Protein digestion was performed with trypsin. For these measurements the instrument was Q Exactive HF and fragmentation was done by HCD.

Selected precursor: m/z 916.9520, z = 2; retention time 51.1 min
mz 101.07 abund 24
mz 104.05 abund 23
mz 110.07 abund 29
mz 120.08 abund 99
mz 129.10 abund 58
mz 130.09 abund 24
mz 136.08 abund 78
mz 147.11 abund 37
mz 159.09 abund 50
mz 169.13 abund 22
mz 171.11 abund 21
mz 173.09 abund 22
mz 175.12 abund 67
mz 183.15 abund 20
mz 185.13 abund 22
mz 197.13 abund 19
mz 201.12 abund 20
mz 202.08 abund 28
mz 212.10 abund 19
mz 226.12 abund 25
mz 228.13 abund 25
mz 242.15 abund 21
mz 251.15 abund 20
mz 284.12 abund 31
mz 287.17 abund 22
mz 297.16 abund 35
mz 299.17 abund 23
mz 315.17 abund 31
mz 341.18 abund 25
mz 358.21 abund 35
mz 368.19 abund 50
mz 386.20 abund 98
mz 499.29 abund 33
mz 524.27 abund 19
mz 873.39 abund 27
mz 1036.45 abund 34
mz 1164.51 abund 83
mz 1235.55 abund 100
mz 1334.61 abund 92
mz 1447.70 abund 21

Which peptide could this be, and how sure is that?
SGGLAIVAGAYGYEFAMR
Confidence in the match: firm

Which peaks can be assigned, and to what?
  175.12 y1 +R
  524.27 y4 +FAM
  873.39 y7 +GYE
  1036.45 y8 +Y
  1164.51 y10 +GA
  1235.55 y11 +A
  1334.61 y12 +V
  1447.70 y13 +I
  202.08 b3 +SGG
  315.17 b4 +L
  386.20 b5 +A
  499.29 b6 +I
  297.16 b4-H2O
  368.19 b5-H2O
  287.17 a4
  358.21 a5
  171.11 int GL
  185.13 int LA
  228.13 int GGL
  242.15 int GLA
  299.17 int GGLA
  104.05 imm. M
  120.08 imm. F
  136.08 imm. Y

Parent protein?
starch synthase (PCOR1329_LOCUS10413, A0ABN9QB61, Prorocentrum cordatum), residues 72 to 89.

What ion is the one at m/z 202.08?
m/z 202.08 = b3; the first 3 residues (SGG), charge 1+.

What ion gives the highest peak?
It is y11 at m/z 1235.55: the last 11 residues (AGAYGYEFAMR), charge 1+.

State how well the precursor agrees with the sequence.
Compared with the calculated m/z (916.9536), the error amounts to -1.8 ppm.